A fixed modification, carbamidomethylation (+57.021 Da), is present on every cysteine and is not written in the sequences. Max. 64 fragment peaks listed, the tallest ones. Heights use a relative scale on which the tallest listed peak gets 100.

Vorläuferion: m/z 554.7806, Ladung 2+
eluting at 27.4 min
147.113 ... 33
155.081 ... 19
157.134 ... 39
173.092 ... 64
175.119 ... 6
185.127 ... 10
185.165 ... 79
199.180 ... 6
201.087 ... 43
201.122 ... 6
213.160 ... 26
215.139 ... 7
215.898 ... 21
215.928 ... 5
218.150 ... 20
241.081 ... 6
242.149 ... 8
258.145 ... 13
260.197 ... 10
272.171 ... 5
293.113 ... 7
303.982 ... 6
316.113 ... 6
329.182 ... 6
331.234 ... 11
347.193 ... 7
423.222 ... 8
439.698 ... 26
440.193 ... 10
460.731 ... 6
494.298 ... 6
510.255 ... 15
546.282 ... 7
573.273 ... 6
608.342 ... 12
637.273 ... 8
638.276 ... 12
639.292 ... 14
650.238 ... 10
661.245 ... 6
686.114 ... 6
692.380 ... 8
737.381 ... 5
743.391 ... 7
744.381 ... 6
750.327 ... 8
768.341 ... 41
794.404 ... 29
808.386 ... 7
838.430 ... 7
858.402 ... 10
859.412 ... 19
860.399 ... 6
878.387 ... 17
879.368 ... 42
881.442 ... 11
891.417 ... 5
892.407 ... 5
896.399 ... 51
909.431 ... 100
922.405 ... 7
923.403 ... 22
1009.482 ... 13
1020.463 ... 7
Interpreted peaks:
147.113,y1+ +K
218.150,y2+ +A
347.193,y3+ +E
510.255,y4+ +Y
639.292,y5+ +E
768.341,y6+ +E
896.399,y7+ +Q
1009.482,y8+ +L
213.160,b2+ +VL
891.417,b7+
201.122,y2-NH3+
329.182,y3-H2O+
750.327,y6-H2O+
878.387,y7-H2O+
879.368,y7-NH3+
439.698,y7-H2O++
440.193,y7-NH3++
185.165,a2+
Match: VLQEEYEAK - 99%
Modified residues: none | Chemical formula: C49H77N11O18 | Calculated monoisotopic mass: 1107.5448 Da | Matched intensity: 40% | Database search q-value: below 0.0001 | Protein's organism: Bos taurus | Observed mass: 1107.547 Da | Order taken from the database: none
Likely interfering peptide: AEDGENYAIK, charge 2, m/z 555.26; its peaks: b2+ 201.087, y2+ 260.197, b3+ 316.113, y3+ 331.234, y4+ 494.298, y5+ 608.342, y6+ 737.381, y7+ 794.404, y8+ 909.431

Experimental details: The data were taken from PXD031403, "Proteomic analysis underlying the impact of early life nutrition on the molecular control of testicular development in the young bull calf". Organism(s): Bos taurus. Recorded for this sample: material: testes parenchyma. For digestion, trypsin was used. Spectra were acquired by HCD fragmentation; the instrument was Q Exactive.